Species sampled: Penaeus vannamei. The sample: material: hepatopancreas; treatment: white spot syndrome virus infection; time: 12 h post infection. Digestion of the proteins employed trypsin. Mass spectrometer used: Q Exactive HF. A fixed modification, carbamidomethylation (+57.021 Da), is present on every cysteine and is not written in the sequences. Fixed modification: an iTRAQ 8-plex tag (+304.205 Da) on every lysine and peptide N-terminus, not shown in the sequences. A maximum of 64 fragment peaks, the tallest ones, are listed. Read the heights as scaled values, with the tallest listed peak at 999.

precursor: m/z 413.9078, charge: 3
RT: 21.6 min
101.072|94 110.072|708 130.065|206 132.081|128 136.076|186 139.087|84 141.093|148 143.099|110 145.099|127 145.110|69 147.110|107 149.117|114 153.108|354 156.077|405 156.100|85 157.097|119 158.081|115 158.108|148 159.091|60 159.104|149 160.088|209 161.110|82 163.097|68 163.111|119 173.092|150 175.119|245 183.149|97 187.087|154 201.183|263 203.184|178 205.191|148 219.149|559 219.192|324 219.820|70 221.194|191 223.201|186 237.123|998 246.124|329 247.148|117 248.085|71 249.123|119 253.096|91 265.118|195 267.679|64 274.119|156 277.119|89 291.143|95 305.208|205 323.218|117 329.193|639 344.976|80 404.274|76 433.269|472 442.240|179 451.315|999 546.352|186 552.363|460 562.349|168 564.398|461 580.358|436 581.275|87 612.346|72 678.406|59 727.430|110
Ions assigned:
175.119 y1
329.193 y3
581.275 y5
291.143 y5²⁺
433.269 b1
546.352 b2
101.072 immonium Q
110.072 immonium H
Proposed peptides:
1) QIIHDPGR [95%]
Elemental formula: C47[13C]7H90N17[15N]O15
Theoretical neutral mass: 1238.7038 Da
Error: -1.8 ppm
Bonds covered: 5 of 7
From protein: Large ribosomal subunit protein uL2 (C7M84_003850, Q2I3E8)
Location: 47-54
Residues whose order the peaks leave open: H4-D5, P6-G7